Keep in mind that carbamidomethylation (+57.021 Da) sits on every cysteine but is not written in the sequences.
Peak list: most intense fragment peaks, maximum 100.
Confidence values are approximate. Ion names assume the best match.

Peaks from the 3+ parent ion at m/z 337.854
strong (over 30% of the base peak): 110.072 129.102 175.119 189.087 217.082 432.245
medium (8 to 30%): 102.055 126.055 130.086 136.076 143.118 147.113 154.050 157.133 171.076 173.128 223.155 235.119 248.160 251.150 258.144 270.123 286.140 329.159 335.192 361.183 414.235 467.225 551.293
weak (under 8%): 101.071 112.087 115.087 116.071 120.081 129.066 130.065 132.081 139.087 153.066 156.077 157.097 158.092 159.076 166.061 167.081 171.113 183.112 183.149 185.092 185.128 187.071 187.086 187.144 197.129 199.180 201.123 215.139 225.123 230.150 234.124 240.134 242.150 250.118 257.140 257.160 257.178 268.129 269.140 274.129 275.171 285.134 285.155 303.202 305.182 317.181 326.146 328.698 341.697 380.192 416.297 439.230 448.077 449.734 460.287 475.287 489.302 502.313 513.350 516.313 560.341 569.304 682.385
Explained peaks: 147.113 [y1]; 248.160 [y2]; 335.192 [y3]; 432.245 [y4]; 569.304 [y5]; 285.155 [y5²⁺]; 682.385 [y6]; 341.697 [y6²⁺]; 449.734 [y8²⁺]; 201.123 [b2]; 129.102 [y1-H2O]; 130.086 [y1-NH3]; 230.150 [y2-H2O]; 116.071 [y2-NH3²⁺]; 317.181 [y3-H2O]; 414.235 [y4-H2O]; 551.293 [y5-H2O]; 183.112 [b2-H2O]; 173.128 [a2]; 268.129 [internal PST-H2O]; 286.140 [internal PST]; 380.192 [internal ELH]; 467.225 [internal SELH]; 102.055 [E immonium]; 110.072 [H immonium]
Candidate sequences: {"ISELHPSTK": 0.99}
Modified residues: none | Calculated mass: 1010.5397 Da | Bond coverage: 8 of 8 | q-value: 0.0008 | Protein match: Photosystem II extrinsic protein V (psbV, Q31LM9) | Residues: 118-126 | Species: Synechococcus elongatus | Observed mass: 1010.540 Da | Cleavage: one end was not made by the enzyme | Order not shown by the fragments: none

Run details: Derived from Synechococcus elongatus PCC 7942 = FACHB-805. Digestion protease: trypsin. For these measurements the instrument was Q Exactive.